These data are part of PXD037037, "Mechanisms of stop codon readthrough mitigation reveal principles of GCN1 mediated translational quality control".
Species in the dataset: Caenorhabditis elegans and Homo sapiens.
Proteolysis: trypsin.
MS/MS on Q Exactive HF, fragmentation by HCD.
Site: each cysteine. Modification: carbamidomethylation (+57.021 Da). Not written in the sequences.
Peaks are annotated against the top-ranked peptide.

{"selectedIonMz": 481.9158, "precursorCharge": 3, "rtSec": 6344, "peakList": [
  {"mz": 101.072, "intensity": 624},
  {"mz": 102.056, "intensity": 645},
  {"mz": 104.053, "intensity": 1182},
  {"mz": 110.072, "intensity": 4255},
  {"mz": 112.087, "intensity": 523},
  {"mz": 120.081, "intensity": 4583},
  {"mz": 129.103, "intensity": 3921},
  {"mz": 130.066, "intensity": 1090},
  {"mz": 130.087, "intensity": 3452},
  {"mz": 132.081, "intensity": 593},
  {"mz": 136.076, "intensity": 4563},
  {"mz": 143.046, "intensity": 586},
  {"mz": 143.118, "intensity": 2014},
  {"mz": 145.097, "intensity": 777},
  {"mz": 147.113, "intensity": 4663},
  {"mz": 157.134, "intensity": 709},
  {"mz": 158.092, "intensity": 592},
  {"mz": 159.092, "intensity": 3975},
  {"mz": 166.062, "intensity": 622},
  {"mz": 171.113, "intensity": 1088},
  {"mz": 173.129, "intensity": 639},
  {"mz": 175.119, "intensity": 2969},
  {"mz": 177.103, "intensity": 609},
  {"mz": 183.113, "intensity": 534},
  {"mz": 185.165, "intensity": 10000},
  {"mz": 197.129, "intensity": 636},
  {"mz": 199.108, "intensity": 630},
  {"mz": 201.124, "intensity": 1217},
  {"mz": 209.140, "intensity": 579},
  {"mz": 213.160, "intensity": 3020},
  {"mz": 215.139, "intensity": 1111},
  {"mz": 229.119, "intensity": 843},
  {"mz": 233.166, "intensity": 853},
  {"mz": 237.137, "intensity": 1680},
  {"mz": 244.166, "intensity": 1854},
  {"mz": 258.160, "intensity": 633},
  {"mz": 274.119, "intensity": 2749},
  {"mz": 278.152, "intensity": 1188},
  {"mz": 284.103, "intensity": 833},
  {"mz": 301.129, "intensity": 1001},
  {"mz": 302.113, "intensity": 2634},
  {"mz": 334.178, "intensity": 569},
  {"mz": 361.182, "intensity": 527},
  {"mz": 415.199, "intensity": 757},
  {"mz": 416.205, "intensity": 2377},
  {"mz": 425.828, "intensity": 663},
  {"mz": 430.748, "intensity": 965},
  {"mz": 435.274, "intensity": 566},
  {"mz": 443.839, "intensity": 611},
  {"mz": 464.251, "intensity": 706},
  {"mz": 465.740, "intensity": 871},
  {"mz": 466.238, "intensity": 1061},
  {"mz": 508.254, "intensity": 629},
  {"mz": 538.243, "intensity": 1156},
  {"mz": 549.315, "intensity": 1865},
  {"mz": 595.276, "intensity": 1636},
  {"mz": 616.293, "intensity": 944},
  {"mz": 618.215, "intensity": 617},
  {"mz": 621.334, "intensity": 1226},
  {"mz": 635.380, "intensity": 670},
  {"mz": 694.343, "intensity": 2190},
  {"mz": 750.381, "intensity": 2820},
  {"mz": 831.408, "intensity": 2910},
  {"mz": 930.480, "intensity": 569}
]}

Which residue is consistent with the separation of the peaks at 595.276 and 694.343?
The distance between the peaks is 99.067, which fits the residue mass of valine (V), 99.068.

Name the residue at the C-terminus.
Lysine, written K.

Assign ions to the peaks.
y1 +K = 147.113; y2 +M = 278.152; y4 +ST = 466.238; y5 +E = 595.276; y6 +V = 694.343; y7 +H = 831.408; y7^2+ = 416.205; y8 +V = 930.480; y8^2+ = 465.740; y10^2+ +DW = 616.293; b2 +VI = 213.160; y1-H2O = 129.103; y1-NH3 = 130.087; a2 = 185.165; internal ID-CO = 201.124; internal VH-CO = 209.140; internal ID = 229.119; internal VH = 237.137; internal DW-CO = 274.119; internal DW = 302.113; internal IDW = 415.199; internal DWVH = 538.243; E immonium = 102.056; M immonium = 104.053; H immonium = 110.072; W immonium = 159.092

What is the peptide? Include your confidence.
VIDWVHVESTMK
Probability correct: 0.99

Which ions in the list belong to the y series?
y1, y2, y4, y5, y6, y7, y8 and y10.

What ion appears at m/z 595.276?
The annotation at m/z 595.276 is y5, which stands for the last 5 residues (ESTMK), charge 1+.

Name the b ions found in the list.
b2.